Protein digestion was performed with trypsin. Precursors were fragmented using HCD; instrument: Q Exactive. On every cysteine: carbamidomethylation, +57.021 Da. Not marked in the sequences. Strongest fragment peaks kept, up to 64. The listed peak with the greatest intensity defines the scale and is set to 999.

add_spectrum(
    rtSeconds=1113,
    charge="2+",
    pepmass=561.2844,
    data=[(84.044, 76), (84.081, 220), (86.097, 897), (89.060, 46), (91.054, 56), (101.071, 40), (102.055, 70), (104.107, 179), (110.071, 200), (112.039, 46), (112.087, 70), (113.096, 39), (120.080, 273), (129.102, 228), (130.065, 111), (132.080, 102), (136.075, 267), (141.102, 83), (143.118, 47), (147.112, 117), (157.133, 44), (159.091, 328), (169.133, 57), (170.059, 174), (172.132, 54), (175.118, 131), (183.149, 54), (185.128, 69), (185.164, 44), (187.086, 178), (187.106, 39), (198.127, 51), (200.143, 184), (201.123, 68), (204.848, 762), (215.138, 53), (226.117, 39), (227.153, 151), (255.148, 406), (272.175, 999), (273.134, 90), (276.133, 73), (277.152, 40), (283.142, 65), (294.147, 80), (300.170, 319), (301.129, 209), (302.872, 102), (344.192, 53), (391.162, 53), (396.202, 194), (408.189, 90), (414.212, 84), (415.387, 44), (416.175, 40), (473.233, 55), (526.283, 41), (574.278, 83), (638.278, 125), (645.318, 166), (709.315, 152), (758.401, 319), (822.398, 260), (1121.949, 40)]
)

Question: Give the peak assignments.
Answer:
- Imm-E-H2O, 84.044
- Imm-K-NH3, 84.081
- Imm-L/I, 86.097
- Imm-E, 102.055
- y1-H2O+, 129.102
- y1+, 147.112
- Imm-W, 159.091
- a2+, 272.175
- y2+, 294.147
- b2+, 300.170
- y3-CH4SO+, 344.192
- y3-NH3+, 391.162
- y3+, 408.189
- internal ATEN, 416.175
- y4-CH4SO+, 473.233
- y5-CH4SO+, 574.278
- y5+, 638.278
- y6-CH4SO+, 645.318
- y6+, 709.315
- y7-CH4SO+, 758.401
- y7+, 822.398

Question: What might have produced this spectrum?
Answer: WIIATENM(ox)K (0.99)

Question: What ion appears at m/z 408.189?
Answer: Identity of m/z 408.189: y3+ - the last 3 residues (NMK), charge 1+.

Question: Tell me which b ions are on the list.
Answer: b2.

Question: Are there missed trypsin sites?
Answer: None present.

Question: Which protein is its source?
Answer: Large ribosomal subunit protein uL2m (Mrpl2, Q9D773), residues 151 to 159.